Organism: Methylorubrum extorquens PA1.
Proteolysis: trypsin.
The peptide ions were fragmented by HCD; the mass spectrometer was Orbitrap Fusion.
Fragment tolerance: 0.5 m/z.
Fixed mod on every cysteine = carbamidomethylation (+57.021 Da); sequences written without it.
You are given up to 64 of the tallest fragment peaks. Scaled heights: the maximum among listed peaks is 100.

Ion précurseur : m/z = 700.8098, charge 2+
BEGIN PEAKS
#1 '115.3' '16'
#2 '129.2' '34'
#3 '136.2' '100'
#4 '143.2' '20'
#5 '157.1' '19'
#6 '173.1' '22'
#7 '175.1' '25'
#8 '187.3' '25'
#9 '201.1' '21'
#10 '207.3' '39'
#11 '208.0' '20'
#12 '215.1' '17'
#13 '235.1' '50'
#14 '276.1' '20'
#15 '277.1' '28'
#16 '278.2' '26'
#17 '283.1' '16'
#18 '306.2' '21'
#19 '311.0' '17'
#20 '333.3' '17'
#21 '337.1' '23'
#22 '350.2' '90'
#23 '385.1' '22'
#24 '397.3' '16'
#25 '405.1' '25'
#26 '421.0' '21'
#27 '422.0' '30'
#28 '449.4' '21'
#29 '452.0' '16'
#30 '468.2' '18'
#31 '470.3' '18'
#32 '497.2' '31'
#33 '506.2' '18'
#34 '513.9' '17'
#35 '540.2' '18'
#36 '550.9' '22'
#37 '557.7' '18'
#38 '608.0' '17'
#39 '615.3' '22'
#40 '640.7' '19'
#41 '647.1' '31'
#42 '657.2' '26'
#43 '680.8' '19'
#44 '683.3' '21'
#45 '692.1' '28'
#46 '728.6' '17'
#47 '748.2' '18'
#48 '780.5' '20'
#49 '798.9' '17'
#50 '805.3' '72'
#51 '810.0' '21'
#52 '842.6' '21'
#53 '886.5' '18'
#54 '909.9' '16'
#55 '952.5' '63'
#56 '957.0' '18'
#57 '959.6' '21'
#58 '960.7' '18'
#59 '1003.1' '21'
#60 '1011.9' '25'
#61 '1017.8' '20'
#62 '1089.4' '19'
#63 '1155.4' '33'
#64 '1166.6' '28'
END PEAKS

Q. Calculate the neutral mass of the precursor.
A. M = (m/z − 1.00728) × 2 = 1399.605 Da.

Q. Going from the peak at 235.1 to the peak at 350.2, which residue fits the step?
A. The two peaks differ by 115.1; this matches aspartate (D), residue mass 115.0.

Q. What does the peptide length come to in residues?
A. 12 residues in total.

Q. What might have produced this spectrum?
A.
1. YADVFGGDENWK (99%)

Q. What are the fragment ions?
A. 333.3: y2, 748.2: y6, 805.3: y7, 952.5: y8, 1166.6: y10, 235.1: b2, 350.2: b3, 129.2: y1-H2O, 207.3: a2

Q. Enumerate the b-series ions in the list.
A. b2 and b3.

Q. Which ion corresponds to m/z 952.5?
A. Assignment for m/z 952.5: y8, i.e. the last 8 residues (FGGDENWK), charge 1+.